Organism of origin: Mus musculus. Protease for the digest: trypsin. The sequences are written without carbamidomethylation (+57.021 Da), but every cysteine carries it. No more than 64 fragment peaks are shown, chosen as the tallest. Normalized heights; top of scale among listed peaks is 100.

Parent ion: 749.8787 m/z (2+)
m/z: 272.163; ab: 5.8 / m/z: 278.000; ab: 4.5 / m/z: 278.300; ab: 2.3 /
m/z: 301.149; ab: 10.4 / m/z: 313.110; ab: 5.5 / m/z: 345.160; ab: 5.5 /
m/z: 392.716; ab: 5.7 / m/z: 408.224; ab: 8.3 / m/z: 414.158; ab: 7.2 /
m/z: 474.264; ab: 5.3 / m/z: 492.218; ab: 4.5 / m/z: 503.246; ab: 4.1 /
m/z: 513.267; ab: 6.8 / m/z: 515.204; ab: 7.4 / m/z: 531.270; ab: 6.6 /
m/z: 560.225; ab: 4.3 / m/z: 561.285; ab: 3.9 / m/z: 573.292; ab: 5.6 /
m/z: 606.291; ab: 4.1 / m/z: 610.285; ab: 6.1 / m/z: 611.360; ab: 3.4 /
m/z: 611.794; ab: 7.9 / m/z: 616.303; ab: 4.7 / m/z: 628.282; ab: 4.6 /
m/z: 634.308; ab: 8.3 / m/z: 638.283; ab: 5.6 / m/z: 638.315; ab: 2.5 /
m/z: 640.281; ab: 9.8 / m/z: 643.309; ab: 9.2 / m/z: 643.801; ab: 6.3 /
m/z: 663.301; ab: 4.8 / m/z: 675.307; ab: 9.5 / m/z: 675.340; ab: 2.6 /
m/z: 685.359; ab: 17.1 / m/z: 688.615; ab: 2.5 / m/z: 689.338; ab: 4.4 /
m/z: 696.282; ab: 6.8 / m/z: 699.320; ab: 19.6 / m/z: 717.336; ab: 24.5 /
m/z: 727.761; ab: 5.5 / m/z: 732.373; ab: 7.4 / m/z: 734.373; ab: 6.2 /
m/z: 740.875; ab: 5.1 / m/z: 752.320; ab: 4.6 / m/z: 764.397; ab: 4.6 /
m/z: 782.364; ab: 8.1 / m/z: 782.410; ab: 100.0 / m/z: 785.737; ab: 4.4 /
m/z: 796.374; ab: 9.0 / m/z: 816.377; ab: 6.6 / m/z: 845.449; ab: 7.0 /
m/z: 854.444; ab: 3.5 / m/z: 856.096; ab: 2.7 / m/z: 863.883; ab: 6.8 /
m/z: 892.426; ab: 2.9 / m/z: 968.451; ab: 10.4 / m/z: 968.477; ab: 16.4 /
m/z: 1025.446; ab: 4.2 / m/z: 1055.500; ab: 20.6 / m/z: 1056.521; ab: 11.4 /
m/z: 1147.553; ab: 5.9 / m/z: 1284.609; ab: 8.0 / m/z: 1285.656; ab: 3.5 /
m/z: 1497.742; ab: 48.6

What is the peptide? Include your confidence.
TLGTASDAPPGGPTTR
Assignment confidence: 0.99

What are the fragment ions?
474.264: y4, 513.267: b6-H2O, 531.270: b6, 685.359: y7, 689.338: a8, 699.320: b8-H2O, 717.336: b8, 740.875: parent-H2O²⁺, 764.397: y8-H2O, 782.410: y8, 796.374: b9-H2O, 968.477: y10, 1055.500: y11, 1284.609: y14

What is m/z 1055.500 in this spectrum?
The peak at m/z 1055.500 is assigned to y11, which represents the last 11 residues (SDAPPGGPTTR), charge 1+.

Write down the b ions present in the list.
b6 and b8.

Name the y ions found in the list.
y4, y7, y8, y10, y11 and y14.